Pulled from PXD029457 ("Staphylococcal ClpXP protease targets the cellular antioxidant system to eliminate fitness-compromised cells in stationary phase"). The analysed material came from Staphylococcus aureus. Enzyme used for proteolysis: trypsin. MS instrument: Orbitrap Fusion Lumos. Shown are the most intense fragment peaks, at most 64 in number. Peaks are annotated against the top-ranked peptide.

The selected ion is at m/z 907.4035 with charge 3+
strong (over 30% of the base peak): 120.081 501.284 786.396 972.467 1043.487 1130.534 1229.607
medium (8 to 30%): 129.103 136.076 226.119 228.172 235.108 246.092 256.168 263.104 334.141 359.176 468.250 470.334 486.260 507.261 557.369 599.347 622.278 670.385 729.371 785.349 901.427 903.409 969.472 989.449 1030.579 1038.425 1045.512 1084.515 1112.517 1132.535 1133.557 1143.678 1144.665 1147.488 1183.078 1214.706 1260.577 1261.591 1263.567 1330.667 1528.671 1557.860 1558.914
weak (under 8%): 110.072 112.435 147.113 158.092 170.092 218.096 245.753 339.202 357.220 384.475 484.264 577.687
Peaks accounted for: 147.11 (y1 +K), 507.26 (y4 +WSS), 622.28 (y5 +D), 785.35 (y6 +Y), 969.47 (y8 +AL), 1528.67 (y13), 263.10 (b2 +FD), 334.14 (b3 +A), 129.10 (y1-H2O), 235.11 (a2), 110.07 (imm H), 120.08 (imm F), 136.08 (imm Y)
Shortlist:
1) FDAFQADFHISDNDQALYDWSSK (probable, 90%)
Molecular formula: C123H166N30O41
Theoretical neutral mass: 2719.1827 Da
Precursor error: +2.2 ppm
From protein: Putative NAD(P)H nitroreductase SAV2523 (SAV2523, Q99RB2)
Location: 120-142
Observed mass: 2719.189 Da
Order taken from the database: F1-D2, F4-I10, S11-Q15, A16-L17, W20-S22